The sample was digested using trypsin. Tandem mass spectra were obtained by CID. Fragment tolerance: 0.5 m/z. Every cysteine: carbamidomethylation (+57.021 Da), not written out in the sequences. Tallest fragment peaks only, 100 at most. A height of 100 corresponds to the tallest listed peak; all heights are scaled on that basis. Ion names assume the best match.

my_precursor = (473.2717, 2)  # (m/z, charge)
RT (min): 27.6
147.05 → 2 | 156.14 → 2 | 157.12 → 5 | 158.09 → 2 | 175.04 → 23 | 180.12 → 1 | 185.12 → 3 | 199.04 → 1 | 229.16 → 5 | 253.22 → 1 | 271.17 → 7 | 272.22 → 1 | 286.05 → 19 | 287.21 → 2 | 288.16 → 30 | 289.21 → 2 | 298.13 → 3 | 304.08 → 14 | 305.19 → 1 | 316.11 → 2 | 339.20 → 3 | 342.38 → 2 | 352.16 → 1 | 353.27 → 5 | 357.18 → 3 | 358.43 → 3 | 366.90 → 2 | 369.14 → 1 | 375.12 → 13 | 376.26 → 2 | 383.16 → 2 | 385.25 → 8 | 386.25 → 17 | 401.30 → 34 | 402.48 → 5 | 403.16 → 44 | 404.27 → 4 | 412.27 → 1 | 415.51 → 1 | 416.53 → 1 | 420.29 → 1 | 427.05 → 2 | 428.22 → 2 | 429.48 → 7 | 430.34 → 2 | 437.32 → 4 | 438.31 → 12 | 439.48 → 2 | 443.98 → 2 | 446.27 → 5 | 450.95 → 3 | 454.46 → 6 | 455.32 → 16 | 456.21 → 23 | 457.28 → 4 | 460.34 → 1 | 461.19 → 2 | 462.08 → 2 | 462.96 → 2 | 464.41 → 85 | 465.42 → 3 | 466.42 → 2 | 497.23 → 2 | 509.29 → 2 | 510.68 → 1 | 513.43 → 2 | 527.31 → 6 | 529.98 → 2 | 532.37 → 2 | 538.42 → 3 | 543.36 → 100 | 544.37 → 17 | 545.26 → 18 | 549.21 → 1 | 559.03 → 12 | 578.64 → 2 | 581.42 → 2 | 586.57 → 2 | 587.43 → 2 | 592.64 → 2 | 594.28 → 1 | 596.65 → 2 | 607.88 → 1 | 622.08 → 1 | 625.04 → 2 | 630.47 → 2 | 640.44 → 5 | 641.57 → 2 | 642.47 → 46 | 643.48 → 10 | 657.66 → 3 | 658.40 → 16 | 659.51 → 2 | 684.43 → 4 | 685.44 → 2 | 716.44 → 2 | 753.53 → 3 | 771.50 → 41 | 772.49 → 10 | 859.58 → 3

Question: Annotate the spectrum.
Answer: [(147.05, "a2"), (175.04, "b2 or y1"), (271.17, "y2-NH3"), (286.05, "b3-H2O"), (288.16, "y2"), (304.08, "b3"), (385.25, "b4-H2O"), (386.25, "y7++"), (401.30, "y3"), (402.48, "y3 isotope"), (403.16, "b4"), (404.27, "b4 isotope"), (446.27, "a5"), (455.32, "y4-NH3"), (456.21, "b5-H2O"), (457.28, "b5-H2O isotope"), (464.41, "parent-H2O++"), (527.31, "b6-H2O"), (543.36, "y5"), (544.37, "y5 isotope"), (545.26, "b6"), (642.47, "y6"), (643.48, "y6 isotope"), (658.40, "b7"), (659.51, "b7 isotope"), (771.50, "y7"), (772.49, "y7 isotope")]

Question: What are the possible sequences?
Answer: SSEVAAILR - 0.99

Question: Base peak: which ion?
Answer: The signal at m/z 543.36 corresponds to y5, namely the last 5 residues (AAILR), charge 1+.